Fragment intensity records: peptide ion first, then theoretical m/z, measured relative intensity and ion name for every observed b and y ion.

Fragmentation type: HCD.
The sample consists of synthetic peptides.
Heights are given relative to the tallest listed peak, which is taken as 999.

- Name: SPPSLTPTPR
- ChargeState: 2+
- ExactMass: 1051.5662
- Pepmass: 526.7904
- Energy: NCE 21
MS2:
{185.09, 549} "b2+"
{272.17, 10} "y2+"
{282.14, 30} "b3+"
{369.18, 40} "b4+"
{434.75, 470} "y8++"
{470.27, 160} "y4+"
{482.26, 90} "b5+"
{483.27, 260} "y9++"
{571.32, 190} "y5+"
{583.31, 80} "b6+"
{684.40, 60} "y6+"
{771.44, 80} "y7+"
{781.41, 30} "b8+"
{868.49, 999} "y8+"
END

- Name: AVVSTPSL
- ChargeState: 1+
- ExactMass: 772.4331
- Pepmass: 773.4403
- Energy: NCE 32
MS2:
{171.11, 320} "b2+"
{219.13, 80} "y2+"
{270.18, 300} "b3+"
{316.19, 999} "y3+"
{357.21, 60} "b4+"
{417.23, 100} "y4+"
END

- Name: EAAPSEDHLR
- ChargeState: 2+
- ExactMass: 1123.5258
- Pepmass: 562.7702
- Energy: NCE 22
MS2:
{175.12, 30} "y1+"
{201.09, 140} "b2+"
{272.12, 170} "b3+"
{288.20, 20} "y2+"
{425.26, 30} "y3+"
{427.21, 999} "y7++"
{462.73, 470} "y8++"
{498.25, 50} "y9++"
{540.29, 40} "y4+"
{669.33, 20} "y5+"
{756.36, 50} "y6+"
{853.42, 509} "y7+"
{924.45, 60} "y8+"
{950.42, 10} "b9+"
END

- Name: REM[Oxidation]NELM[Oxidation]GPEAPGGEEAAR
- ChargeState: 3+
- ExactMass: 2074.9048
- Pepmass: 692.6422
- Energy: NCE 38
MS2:
{175.12, 130} "y1+"
{317.19, 80} "y3+"
{338.64, 50} "b5++"
{393.69, 180} "y8++"
{395.18, 20} "b6++"
{429.21, 30} "y9++"
{433.19, 30} "b3+"
{446.24, 90} "y4+"
{468.70, 20} "b7++"
{497.21, 20} "b8++"
{547.23, 50} "b4+"
{575.28, 30} "y5+"
{632.30, 150} "y6+"
{676.27, 260} "b5+"
{689.32, 330} "y7+"
{786.37, 999} "y8+"
{789.36, 220} "b6+"
{857.41, 170} "y9+"
{936.39, 140} "b7+"
{986.45, 50} "y10+"
{993.41, 160} "b8+"
{1083.51, 80} "y11+"
{1140.53, 110} "y12+"
{1219.51, 20} "b10+"
{1290.55, 10} "b11+"
END

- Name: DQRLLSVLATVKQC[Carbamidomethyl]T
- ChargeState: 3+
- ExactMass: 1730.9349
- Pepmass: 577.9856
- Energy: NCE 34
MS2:
{120.07, 190} "y1+"
{280.10, 90} "y2+"
{313.68, 20} "b5++"
{357.20, 100} "b6++"
{368.69, 40} "y6++"
{400.19, 30} "b3+"
{406.73, 120} "b7++"
{408.15, 130} "y3+"
{463.28, 70} "b8++"
{498.80, 30} "b9++"
{513.28, 70} "b4+"
{536.25, 490} "y4+"
{549.32, 20} "b10++"
{626.36, 140} "b5+"
{635.32, 250} "y5+"
{713.39, 470} "b6+"
{726.93, 50} "b13++"
{736.37, 350} "y6+"
{806.95, 30} "b14++"
{807.40, 340} "y7+"
{812.46, 999} "b7+"
{920.49, 60} "y8+"
{925.55, 200} "b8+"
{996.58, 70} "b9+"
{1097.63, 20} "b10+"
{1196.70, 20} "b11+"
END

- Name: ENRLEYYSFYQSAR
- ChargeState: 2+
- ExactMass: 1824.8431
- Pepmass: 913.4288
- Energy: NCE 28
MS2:
{175.12, 110} "y1+"
{246.16, 20} "y2+"
{333.19, 20} "y3+"
{400.19, 80} "b3+"
{461.25, 20} "y4+"
{513.28, 30} "b4+"
{624.31, 40} "y5+"
{642.32, 110} "b5+"
{771.38, 40} "y6+"
{791.89, 50} "y12++"
{805.38, 20} "b6+"
{848.91, 999} "y13++"
{858.41, 90} "y7+"
{968.45, 40} "b7+"
{1021.47, 100} "y8+"
{1055.48, 30} "b8+"
{1184.54, 200} "y9+"
{1202.55, 50} "b9+"
{1313.58, 100} "y10+"
{1365.61, 40} "b10+"
{1426.66, 80} "y11+"
{1493.67, 30} "b11+"
{1580.70, 20} "b12+"
{1651.74, 70} "b13+"
END

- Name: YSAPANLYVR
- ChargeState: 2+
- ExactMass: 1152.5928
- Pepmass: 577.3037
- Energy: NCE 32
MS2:
{175.12, 120} "y1+"
{251.10, 150} "b2+"
{274.19, 30} "y2+"
{322.14, 10} "b3+"
{416.74, 689} "y7++"
{419.19, 30} "b4+"
{437.25, 110} "y3+"
{452.26, 160} "y8++"
{550.33, 70} "y4+"
{664.38, 250} "y5+"
{735.41, 250} "y6+"
{832.47, 999} "y7+"
{903.50, 260} "y8+"
{990.54, 190} "y9+"
END

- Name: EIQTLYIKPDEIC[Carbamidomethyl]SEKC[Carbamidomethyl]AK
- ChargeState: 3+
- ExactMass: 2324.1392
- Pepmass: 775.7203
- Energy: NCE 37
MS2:
{147.11, 150} "y1+"
{218.15, 60} "y2+"
{243.13, 130} "b2+"
{371.19, 110} "b3+"
{378.18, 440} "y3+"
{441.69, 40} "y7++"
{472.24, 80} "b4+"
{498.24, 70} "y8++"
{506.28, 360} "y4+"
{562.76, 50} "y9++"
{601.33, 40} "b10++"
{620.27, 40} "y10++"
{635.32, 130} "y5+"
{668.80, 300} "y11++"
{722.35, 320} "y6+"
{732.84, 180} "y12++"
{802.41, 40} "b13++"
{870.92, 60} "y14++"
{882.38, 460} "y7+"
{927.46, 40} "y15++"
{995.46, 110} "y8+"
{1124.51, 160} "y9+"
{1239.53, 90} "y10+"
{1336.59, 999} "y11+"
{1464.68, 120} "y12+"
END

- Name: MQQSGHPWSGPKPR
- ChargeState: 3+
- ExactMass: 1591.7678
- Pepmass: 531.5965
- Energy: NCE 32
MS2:
{175.12, 46} "y1+"
{260.11, 418} "b2+"
{272.17, 70} "y2+"
{277.67, 23} "y5++"
{321.19, 23} "y6++"
{388.16, 46} "b3+"
{414.23, 46} "y7++"
{462.76, 662} "y8++"
{475.20, 12} "b4+"
{497.32, 81} "y4+"
{554.34, 163} "y5+"
{559.80, 116} "y10++"
{603.31, 534} "y11++"
{641.37, 383} "y6+"
{667.34, 755} "y12++"
{669.28, 70} "b6+"
{731.37, 244} "y13++"
{827.45, 128} "y7+"
{924.51, 999} "y8+"
{1061.56, 23} "y9+"
{1118.59, 23} "y10+"
{1205.62, 12} "y11+"
END

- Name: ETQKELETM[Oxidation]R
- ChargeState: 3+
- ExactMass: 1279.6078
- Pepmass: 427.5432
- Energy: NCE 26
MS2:
{175.12, 80} "y1+"
{212.10, 110} "y3++"
{231.10, 30} "b2+"
{276.63, 20} "y4++"
{322.15, 160} "y2+"
{333.17, 40} "y5++"
{423.20, 999} "y3+"
{461.74, 290} "y7++"
{487.25, 20} "b4+"
{525.77, 110} "y8++"
{552.24, 849} "y4+"
{576.29, 140} "y9++"
{616.29, 60} "b5+"
{665.33, 130} "y5+"
{729.38, 20} "b6+"
{794.37, 60} "y6+"
{922.47, 10} "y7+"
END